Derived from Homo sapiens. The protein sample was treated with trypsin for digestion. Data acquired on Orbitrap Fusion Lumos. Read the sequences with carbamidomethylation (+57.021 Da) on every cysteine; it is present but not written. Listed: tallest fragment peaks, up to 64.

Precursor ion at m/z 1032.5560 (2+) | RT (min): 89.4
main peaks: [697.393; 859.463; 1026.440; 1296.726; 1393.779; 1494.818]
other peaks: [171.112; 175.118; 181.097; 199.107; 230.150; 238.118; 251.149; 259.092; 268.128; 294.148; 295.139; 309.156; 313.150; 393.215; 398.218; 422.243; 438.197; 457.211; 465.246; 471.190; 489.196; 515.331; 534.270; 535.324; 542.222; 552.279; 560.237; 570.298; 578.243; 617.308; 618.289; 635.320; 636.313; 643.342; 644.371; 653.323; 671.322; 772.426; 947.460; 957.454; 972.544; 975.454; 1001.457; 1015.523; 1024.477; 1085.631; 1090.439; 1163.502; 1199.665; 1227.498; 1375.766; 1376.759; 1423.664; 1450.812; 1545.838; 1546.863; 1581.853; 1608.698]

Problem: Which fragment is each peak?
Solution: 1393.779 y12+, 697.393 y12++, 859.463 y7+, 1494.818 y13+, 1296.726 y11+, 1581.853 y14+, 972.544 y8+, 1376.759 y12-NH3+, 171.112 b2+, 653.323 b8-H2O+, 1085.631 y9+, 175.118 y1+, 313.150 internal GGPT, 199.107 internal PT, 772.426 y6+, 465.246 b6-H2O+, 515.331 y4+, 552.279 b7-H2O+, 535.324 internal PPNLI, 1375.766 y12-H2O+, 181.097 internal PT-H2O, 309.156 internal PPN, 644.371 y5+, 1199.665 y10+

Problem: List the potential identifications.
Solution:
#1 GLGGPTSTPPNLISQEQLVR | 0.99

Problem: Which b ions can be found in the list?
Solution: b2.

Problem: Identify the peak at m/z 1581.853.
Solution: m/z 1581.853 = y14+; the last 14 residues (STPPNLISQEQLVR), charge 1+.

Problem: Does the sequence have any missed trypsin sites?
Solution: It has none.

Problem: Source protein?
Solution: Glycerol-3-phosphate acyltransferase 1, mitochondrial (GPAM, Q9HCL2), residues 598 to 617.